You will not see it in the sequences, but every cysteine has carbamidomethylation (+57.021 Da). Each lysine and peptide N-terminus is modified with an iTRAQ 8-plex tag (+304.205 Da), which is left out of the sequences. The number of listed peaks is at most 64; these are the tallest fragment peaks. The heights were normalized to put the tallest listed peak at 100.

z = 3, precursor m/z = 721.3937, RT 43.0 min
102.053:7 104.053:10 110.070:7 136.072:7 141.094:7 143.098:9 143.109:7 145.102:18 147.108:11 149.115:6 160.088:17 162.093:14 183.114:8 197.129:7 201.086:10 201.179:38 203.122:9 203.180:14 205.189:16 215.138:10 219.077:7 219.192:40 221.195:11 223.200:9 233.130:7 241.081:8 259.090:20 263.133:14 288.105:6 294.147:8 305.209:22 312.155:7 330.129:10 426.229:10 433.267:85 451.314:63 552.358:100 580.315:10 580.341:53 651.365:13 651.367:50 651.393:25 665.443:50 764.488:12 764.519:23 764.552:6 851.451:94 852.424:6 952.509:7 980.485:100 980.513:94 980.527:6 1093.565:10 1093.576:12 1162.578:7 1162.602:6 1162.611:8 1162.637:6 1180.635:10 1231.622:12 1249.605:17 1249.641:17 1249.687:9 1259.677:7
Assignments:
* 102.053 = imm. E
* 104.053 = imm. M
* 197.129 = int(LT-H2O)
* 201.086 = int(AE)
* 215.138 = int(LT)
* 219.077 = int(SM)
* 241.081 = int(EE-H2O)
* 259.090 = int(EE)
* 305.209 = cleaved tag
* 330.129 = int(AEE)
* 433.267 = b1
* 451.314 = y1
* 552.358 = y2
* 580.341 = b2
* 651.367 = b3
* 665.443 = y3
* 764.519 = y4
* 851.451 = b5
* 980.485 = b6
* 1093.576 = b7
* 1162.602 = b8-H2O
* 1180.635 = b8
* 1249.641 = b9-H2O
Proposed sequence: QFAAEEISSMVLTK (99%)
Elemental formula: C82[13C]14H160N22[15N]2O29S
Calculated mass: 2161.1914 Da
Precursor error: -14.9 ppm
Share of listed intensity explained: 58%
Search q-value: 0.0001
Measured neutral mass: 2161.159 Da
Order not shown by the fragments: A4-E5, S9-M10

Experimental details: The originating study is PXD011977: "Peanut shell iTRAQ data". The sample was sourced from Arachis hypogaea. Recorded for this sample: run type: fraction series; material: shell; extract: high-pH reversed-phase peptide fraction; itraq channels: mixed treatment conditions. Digestion protease: trypsin. Recorded on TripleTOF 5600.